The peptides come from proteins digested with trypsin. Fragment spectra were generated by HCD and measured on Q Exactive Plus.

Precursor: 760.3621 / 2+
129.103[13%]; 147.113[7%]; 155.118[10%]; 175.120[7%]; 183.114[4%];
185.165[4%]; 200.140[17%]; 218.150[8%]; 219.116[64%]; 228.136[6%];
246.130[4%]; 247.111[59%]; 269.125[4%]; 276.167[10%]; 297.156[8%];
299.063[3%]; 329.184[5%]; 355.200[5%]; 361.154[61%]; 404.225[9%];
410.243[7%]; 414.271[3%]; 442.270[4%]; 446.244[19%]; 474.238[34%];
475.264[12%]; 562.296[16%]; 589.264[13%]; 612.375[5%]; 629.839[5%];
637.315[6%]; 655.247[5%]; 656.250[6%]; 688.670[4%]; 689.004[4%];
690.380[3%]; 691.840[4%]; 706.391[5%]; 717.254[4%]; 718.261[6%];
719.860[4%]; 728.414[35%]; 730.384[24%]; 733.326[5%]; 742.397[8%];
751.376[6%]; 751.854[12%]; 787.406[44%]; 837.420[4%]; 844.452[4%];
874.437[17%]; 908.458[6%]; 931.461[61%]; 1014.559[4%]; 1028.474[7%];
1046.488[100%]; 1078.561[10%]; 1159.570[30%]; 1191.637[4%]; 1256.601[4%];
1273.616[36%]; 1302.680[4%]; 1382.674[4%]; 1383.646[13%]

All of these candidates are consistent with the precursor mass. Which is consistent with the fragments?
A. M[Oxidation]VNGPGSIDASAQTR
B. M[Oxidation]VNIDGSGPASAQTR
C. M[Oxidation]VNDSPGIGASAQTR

Choice B, M[Oxidation]VNIDGSGPASAQTR.

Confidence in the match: near certain
Peak labels: {"y1": 175.120, "b2-CH4SO": 183.114, "internal NI-CO": 200.140, "a2": 219.116, "internal NI": 228.136, "b2": 247.111, "y2": 276.167, "b3-CH4SO": 297.156, "b3": 361.154, "y3": 404.225, "b4-CH4SO": 410.243, "a4": 446.244, "b4": 474.238, "y4": 475.264, "y5": 562.296, "b5": 589.264, "y13^2": 637.315, "y7": 730.384, "b7": 733.326, "parent-NH3^2": 751.854, "y8": 787.406, "y9": 874.437, "y10": 931.461, "y11-H2O": 1028.474, "y11": 1046.488, "y12": 1159.570, "y13": 1273.616}